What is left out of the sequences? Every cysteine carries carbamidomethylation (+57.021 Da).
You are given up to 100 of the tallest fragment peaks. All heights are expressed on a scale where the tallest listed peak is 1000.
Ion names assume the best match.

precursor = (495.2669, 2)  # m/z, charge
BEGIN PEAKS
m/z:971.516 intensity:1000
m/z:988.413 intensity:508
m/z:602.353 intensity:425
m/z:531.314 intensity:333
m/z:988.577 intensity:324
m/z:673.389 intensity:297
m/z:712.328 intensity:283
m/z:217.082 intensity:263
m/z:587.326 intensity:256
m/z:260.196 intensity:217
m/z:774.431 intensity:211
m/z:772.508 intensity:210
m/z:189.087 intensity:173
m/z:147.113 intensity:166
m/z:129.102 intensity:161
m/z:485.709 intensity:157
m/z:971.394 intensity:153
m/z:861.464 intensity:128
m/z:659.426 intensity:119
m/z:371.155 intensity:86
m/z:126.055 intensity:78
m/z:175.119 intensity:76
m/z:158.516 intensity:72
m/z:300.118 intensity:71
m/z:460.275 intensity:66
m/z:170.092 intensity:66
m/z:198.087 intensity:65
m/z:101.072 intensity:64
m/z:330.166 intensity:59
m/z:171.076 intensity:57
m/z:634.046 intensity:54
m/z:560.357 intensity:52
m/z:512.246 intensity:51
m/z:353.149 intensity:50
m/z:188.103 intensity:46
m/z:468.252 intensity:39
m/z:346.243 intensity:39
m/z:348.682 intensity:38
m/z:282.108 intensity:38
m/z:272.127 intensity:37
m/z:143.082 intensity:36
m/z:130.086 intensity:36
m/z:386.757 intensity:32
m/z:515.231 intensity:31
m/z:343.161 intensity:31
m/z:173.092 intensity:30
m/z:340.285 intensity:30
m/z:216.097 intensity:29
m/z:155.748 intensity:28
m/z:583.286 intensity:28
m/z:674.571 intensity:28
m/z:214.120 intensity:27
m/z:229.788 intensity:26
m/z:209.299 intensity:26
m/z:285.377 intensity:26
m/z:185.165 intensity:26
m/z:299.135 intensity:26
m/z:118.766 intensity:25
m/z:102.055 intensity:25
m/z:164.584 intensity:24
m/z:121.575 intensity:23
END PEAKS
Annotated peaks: y1 +K = 147.113 | y2 +I = 260.196 | y4 +AE = 460.275 | y5 +A = 531.314 | y6 +A = 602.353 | y7 +A = 673.389 | y8 +T = 774.431 | y9 +S = 861.464 | b2 +QS = 216.097 | y1-H2O = 129.102 | y1-NH3 = 130.086 | b2-H2O = 198.087 | b3-H2O = 299.135 | b3-NH3 = 300.118 | b4-NH3 = 371.155 | b6-H2O = 512.246 | b7-H2O = 583.286 | b8-H2O = 712.328 | a1 = 101.072 | a2 = 188.103 | internal-AAA = 214.120 | internal-AAAE = 343.161 | imm. E = 102.055
Ranked matches:
1) QSTAAAAEIK, probability 99%
PTMs: none
Calculated monoisotopic mass: 988.5189 Da
Error: +0.3 ppm
Matched intensity: 40%
Backbone bonds with an ion: 8 of 9
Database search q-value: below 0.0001
Protein match: Methyl-accepting chemotaxis protein I (tsr, P02942)
Protein positions: 117-126
Protein's organism: Escherichia coli
Order not shown by the fragments: A7-E8

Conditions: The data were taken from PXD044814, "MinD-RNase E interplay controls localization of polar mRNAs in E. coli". Material from Escherichia coli was analysed. The sample was digested using trypsin. Spectra from Q Exactive Plus. Charge deconvolution was applied to those fragments whose charge was readable.